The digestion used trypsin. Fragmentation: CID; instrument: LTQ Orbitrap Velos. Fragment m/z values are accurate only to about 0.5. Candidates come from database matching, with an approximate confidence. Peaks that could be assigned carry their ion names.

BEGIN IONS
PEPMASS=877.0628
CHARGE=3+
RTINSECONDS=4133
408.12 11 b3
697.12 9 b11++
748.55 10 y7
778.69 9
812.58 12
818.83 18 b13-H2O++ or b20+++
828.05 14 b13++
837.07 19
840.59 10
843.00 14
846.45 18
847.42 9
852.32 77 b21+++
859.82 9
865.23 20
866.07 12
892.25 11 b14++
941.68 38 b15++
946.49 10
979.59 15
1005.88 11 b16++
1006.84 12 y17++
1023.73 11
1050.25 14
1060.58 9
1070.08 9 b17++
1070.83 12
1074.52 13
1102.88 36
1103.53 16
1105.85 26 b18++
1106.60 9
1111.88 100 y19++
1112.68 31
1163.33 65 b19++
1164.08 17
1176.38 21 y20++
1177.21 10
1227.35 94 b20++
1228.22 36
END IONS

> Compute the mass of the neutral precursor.
Applying (m/z − 1.00728) × 3 yields 2628.167 Da.

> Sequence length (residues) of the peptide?
It has 22 residues.

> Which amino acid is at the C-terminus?
Glycine (G)

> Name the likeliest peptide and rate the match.
DYEPLYHPDYVFDQVEQADKTG, 0.99

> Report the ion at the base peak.
That's y19++ at m/z 1111.88, in other words the last 19 residues (PLYHPDYVFDQVEQADKTG), charge 2+.

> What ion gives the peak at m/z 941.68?
For m/z 941.68, the assignment is b15++: the first 15 residues (DYEPLYHPDYVFDQV), charge 2+.

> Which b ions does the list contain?
b3, b11, b13, b14, b15, b16, b17, b18, b19, b20 and b21.

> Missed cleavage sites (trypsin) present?
The enzyme failed to cut after K20, giving a count of 1.